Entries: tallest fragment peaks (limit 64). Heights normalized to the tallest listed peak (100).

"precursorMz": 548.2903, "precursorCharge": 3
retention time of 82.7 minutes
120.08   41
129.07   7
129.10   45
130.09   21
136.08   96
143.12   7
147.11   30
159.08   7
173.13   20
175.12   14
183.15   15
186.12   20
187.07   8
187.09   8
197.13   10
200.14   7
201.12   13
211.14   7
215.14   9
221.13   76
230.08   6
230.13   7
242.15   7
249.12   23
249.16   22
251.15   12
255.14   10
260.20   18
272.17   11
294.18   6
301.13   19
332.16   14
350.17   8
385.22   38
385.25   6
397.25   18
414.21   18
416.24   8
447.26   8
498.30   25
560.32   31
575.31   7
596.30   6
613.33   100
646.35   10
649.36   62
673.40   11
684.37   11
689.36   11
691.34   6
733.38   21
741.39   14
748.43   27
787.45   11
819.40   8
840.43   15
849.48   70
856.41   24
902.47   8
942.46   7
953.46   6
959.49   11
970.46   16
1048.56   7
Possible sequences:
- RIDLDAGDNLYHLK [0.99]
Modified residues: none
Molecular formula: C72H115N21O23
Theoretical neutral mass: 1641.8475 Da
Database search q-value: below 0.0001
From protein: Oxysterol-binding protein (LOC115575913, A0A671TXE6)
Position in protein: 147-160
Taxon: Sparus aurata
Explained peaks: 129.10 is y1-H2O, 130.09 is y1-NH3, 136.08 is imm. Y, 147.11 is y1, 260.20 is y2, 385.22 is b3, 397.25 is y3, 414.21 is internal-LYH, 498.30 is b4, 560.32 is y4, 596.30 is b5-NH3, 613.33 is b5, 673.40 is y5, 684.37 is b6, 741.39 is b7, 787.45 is y6, 856.41 is b8, 902.47 is y7, 942.46 is y8-NH3, 959.49 is y8, 970.46 is b9

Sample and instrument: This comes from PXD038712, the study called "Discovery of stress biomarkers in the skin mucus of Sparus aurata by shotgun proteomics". Sample: Sparus aurata. Recorded for this sample: material: skin mucus; treatment: hypoxia. Proteins were proteolysed with trypsin. Acquired on Q Exactive.